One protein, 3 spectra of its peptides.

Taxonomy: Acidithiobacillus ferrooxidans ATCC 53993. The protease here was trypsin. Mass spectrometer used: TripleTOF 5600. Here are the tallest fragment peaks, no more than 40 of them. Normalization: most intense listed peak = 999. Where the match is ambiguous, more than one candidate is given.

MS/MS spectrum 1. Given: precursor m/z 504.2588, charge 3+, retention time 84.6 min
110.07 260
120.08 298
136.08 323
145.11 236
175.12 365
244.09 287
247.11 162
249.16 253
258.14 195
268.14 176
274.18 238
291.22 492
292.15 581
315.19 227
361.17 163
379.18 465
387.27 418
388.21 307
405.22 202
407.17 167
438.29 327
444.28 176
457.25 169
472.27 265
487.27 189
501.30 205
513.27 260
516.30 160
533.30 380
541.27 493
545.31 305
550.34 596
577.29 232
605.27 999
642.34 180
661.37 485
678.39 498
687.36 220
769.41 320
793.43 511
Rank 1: [iTRAQ4plex]-M[Oxidation]SPEIDQYLVR
Confidence: 0.99
Annotated peaks:
110.07 260 unknown
120.08 298 unknown
136.08 323 imm. Y
145.11 236 unknown
175.12 365 y(1)
244.09 287 int DQ
247.11 162 unknown
249.16 253 unknown
258.14 195 unknown
268.14 176 unknown
274.18 238 unknown
291.22 492 unknown
292.15 581 b(1)
315.19 227 unknown
361.17 163 b(2)-H2O
379.18 465 b(2)
387.27 418 y(3)
388.21 307 y(6)-H2O++
405.22 202 unknown
407.17 167 unknown
438.29 327 unknown
444.28 176 unknown
457.25 169 unknown
472.27 265 unknown
487.27 189 unknown
501.30 205 unknown
513.27 260 unknown
516.30 160 unknown
533.30 380 unknown
541.27 493 b(4)-CH4SO
545.31 305 unknown
550.34 596 y(4)
577.29 232 unknown
605.27 999 b(4)
642.34 180 unknown
661.37 485 y(5)-NH3
678.39 498 y(5)
687.36 220 unknown
769.41 320 unknown
793.43 511 y(6)

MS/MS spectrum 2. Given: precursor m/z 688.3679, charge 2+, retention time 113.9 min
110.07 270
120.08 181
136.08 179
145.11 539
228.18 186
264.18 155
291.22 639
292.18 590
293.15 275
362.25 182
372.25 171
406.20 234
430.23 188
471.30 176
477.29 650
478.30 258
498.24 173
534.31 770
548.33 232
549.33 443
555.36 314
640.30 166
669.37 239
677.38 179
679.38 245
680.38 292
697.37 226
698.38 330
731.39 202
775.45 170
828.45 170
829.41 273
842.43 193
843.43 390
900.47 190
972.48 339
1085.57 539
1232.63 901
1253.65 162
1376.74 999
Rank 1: [iTRAQ4plex]-FIEYMAWK[iTRAQ4plex]
Confidence: 0.99
Annotated peaks:
110.07 270 unknown
120.08 181 imm. F
136.08 179 imm. Y
145.11 539 cleaved tag
228.18 186 unknown
264.18 155 a(1)
291.22 639 y(1)
292.18 590 unknown
293.15 275 unknown
362.25 182 unknown
372.25 171 unknown
406.20 234 unknown
430.23 188 unknown
471.30 176 unknown
477.29 650 y(2)
478.30 258 unknown
498.24 173 unknown
534.31 770 b(3)
548.33 232 y(3)
549.33 443 unknown
555.36 314 unknown
640.30 166 unknown
669.37 239 unknown
677.38 179 unknown
679.38 245 y(4)
680.38 292 unknown
697.37 226 b(4)
698.38 330 unknown
731.39 202 unknown
775.45 170 unknown
828.45 170 unknown
829.41 273 unknown
842.43 193 y(5)
843.43 390 unknown
900.47 190 unknown
972.48 339 unknown
1085.57 539 unknown
1232.63 901 unknown
1253.65 162 unknown
1376.74 999 unknown

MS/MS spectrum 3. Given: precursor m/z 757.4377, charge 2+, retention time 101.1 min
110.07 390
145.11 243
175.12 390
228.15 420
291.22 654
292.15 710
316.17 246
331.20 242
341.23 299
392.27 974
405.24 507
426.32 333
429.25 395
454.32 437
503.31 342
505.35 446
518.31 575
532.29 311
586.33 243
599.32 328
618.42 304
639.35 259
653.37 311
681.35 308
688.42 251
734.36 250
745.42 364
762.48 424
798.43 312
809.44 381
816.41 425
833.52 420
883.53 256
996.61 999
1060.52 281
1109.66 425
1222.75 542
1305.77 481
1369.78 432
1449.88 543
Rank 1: [iTRAQ4plex]-M[Oxidation]LIYAGSLITK[iTRAQ4plex]
Confidence: 0.99
Annotated peaks:
110.07 390 unknown
145.11 243 unknown
175.12 390 unknown
228.15 420 unknown
291.22 654 y(1)
292.15 710 b(1)
316.17 246 unknown
331.20 242 unknown
341.23 299 b(2)-CH4SO
392.27 974 y(2)
405.24 507 b(2)
426.32 333 unknown
429.25 395 unknown
454.32 437 b(3)-CH4SO
503.31 342 unknown
505.35 446 y(3)
518.31 575 b(3)
532.29 311 unknown
586.33 243 unknown
599.32 328 unknown
618.42 304 unknown
639.35 259 unknown
653.37 311 unknown
681.35 308 unknown
688.42 251 b(5)-CH4SO
734.36 250 unknown
745.42 364 unknown
762.48 424 y(6)
798.43 312 unknown
809.44 381 b(6)
816.41 425 unknown
833.52 420 y(7)
883.53 256 unknown
996.61 999 y(8)
1060.52 281 unknown
1109.66 425 y(9)
1222.75 542 y(10)
1305.77 481 unknown
1369.78 432 unknown
1449.88 543 unknown

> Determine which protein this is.
CbbQ/NirQ/NorQ/GpvN family protein (p30, Q9X9L2).

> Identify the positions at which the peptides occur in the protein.
MSPEIDQYLVR (1-11), FIEYMAWK (49-56), MLIYAGSLITK (223-233).

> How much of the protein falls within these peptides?
The protein has 267 residues and they cover 30 of them (11%).